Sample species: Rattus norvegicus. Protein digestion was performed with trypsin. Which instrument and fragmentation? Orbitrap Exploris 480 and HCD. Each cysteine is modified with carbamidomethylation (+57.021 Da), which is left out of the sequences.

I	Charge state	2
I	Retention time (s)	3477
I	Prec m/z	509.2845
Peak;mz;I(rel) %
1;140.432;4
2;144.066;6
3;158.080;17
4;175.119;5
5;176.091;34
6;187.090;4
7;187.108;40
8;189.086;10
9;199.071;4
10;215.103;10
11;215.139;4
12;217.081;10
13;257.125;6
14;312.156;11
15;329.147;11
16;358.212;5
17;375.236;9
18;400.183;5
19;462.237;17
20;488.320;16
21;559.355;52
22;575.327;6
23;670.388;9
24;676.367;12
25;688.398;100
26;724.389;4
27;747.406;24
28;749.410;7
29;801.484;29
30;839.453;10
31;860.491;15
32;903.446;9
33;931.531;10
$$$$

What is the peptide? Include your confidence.
DTIEALSLR
Posterior probability: 0.99

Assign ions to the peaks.
y1	175.119
a2	189.086
b2-18	199.071
int TI	215.139
b2	217.081
b3-18	312.156
y3-17	358.212
y3	375.236
y4	488.320
y5	559.355
y6-18	670.388
y6	688.398
y7	801.484

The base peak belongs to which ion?
At m/z 688.398 the ion is y6, which denotes the last 6 residues (EALSLR), charge 1+.

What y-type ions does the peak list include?
y1, y3, y4, y5, y6 and y7.

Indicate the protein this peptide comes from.
Threonine synthase-like 2 (Thnsl2, Q5M7T9), residues 467 to 475.

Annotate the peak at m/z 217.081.
m/z 217.081: b2, the first 2 residues (DT), charge 1+.